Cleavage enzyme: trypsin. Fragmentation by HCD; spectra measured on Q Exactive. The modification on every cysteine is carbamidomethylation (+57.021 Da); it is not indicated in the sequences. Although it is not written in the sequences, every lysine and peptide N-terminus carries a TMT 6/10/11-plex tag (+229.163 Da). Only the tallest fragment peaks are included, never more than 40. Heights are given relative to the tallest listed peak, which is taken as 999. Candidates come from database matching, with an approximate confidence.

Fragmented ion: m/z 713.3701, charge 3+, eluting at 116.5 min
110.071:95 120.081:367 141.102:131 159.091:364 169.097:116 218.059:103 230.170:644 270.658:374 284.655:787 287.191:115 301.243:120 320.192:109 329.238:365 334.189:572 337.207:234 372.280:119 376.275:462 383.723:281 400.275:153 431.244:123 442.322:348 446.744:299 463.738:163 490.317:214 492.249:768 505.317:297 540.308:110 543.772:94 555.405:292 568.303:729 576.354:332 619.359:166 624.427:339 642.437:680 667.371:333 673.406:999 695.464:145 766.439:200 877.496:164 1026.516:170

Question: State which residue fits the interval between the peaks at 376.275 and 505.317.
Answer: The residue matching the gap of 129.042 is glutamate (E), residue mass 129.043.

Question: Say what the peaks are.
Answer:
* 376.275 = y(1)
* 505.317 = y(2)
* 576.354 = y(3)
* 673.406 = y(4)
* 337.207 = y(4)^2
* 877.496 = y(6)
* 431.244 = b(2)
* 568.303 = b(3)
* 284.655 = b(3)^2
* 667.371 = b(4)
* 334.189 = b(4)^2
* 766.439 = b(5)
* 383.723 = b(5)^2
* 463.738 = b(6)^2
* 492.249 = b(7)^2
* 540.308 = a(3)
* 141.102 = internal PA-CO
* 169.097 = internal PA
* 218.059 = internal CG
* 110.071 = H immonium
* 120.081 = F immonium
* 230.170 = tag ion

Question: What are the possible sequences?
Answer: NSHVVCGMFGFPAEK (99%)